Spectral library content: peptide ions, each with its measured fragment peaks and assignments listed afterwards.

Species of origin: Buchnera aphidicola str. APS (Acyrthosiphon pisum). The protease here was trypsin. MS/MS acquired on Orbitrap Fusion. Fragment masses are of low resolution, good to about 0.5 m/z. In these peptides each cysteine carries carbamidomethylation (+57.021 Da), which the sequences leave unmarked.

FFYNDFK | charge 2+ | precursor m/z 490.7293
(120.09,1.00)
(121.12,0.09)
(123.12,0.06)
(129.12,0.19) "y(1)-H2O"
(130.16,0.09)
(131.22,0.08)
(133.17,0.31)
(136.07,0.19) "Imm-Y"
(137.15,0.04)
(141.13,0.06)
(143.10,0.26)
(147.12,0.23) "y(1)"
(157.22,0.06)
(158.07,0.04)
(169.11,0.14)
(171.10,0.07)
(173.11,0.10)
(175.07,0.17)
(177.08,0.22)
(181.21,0.05)
(183.12,0.09)
(185.13,0.06)
(187.16,0.06)
(191.08,0.06)
(197.08,0.05)
(199.18,0.06)
(201.09,0.06)
(205.19,0.05)
(207.15,0.07)
(214.12,0.04)
(215.19,0.04)
(217.14,0.06)
(219.13,0.05)
(221.17,0.05)
(227.20,0.05)
(228.15,0.04)
(229.13,0.06)
(232.16,0.04)
(233.13,0.18)
(234.21,0.04)
(235.08,0.09)
(239.23,0.04)
(244.11,0.05)
(245.22,0.04)
(247.08,0.04)
(251.07,0.16)
(252.08,0.04)
(261.12,0.08)
(267.12,0.22) "a(2)"
(268.06,0.06)
(276.21,0.04) "y(2)-H2O"
(278.19,0.06)
(279.19,0.05)
(283.20,0.05)
(288.18,0.10)
(289.34,0.04)
(294.24,0.21) "y(2)"
(295.14,0.08)
(304.13,0.04)
(312.13,0.04)
(342.22,0.04)
(353.26,0.04)
(359.31,0.05)
(360.38,0.05)
(373.40,0.04)
(376.22,0.04)
(377.24,0.04)
(389.29,0.04)
(393.25,0.15)
(409.26,0.07) "y(3)"
(411.35,0.04)
(416.29,0.05)
(418.23,0.05)
(422.32,0.05)
(435.30,0.09)
(456.42,0.11)
(458.59,0.10)
(459.34,0.04)
(472.27,0.15)
(473.26,0.11)
(475.43,0.09)
(482.39,0.04)
(523.29,0.10) "y(4)"
(531.58,0.06)
(534.33,0.05)
(548.30,0.04)
(571.38,0.10)
(605.46,0.11)
(676.44,0.04)
(686.34,0.34) "y(5)"
(687.34,0.09) "b(5)"
(702.36,0.15)
(703.41,0.07)
(720.46,0.24)
(721.56,0.04)
(833.43,0.19) "y(6)"
(834.39,0.04) "b(6)"
(843.46,0.10)
(852.55,0.06)
(949.59,0.05)
Est. probability: 99%